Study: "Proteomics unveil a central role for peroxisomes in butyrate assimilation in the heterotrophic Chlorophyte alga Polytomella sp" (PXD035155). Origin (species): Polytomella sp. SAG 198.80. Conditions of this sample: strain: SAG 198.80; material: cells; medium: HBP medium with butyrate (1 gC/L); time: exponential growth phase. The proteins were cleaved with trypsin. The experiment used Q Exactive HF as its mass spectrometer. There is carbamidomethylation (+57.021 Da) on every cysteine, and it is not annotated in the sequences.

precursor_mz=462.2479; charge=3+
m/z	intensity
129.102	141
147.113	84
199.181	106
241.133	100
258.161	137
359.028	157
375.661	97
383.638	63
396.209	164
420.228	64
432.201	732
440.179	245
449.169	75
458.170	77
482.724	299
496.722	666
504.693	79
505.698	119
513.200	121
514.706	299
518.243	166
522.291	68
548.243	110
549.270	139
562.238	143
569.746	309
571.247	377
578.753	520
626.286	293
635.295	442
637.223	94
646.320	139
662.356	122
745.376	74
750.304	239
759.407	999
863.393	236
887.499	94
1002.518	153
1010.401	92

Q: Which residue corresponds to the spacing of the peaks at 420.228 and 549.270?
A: The separation is 129.042, consistent with glutamate (E) at residue mass 129.043.

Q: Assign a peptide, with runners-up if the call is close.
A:
  WVPDKPLECLK | 99%

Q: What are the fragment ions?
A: {"y1-H2O": 129.10, "y1": 147.11, "a2": 258.16, "y3": 420.23, "y4": 549.27, "y5": 662.36, "y6": 759.41, "y7": 887.50}

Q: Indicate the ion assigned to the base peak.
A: The m/z 759.407 peak is y6, meaning the last 6 residues (PLECLK), charge 1+.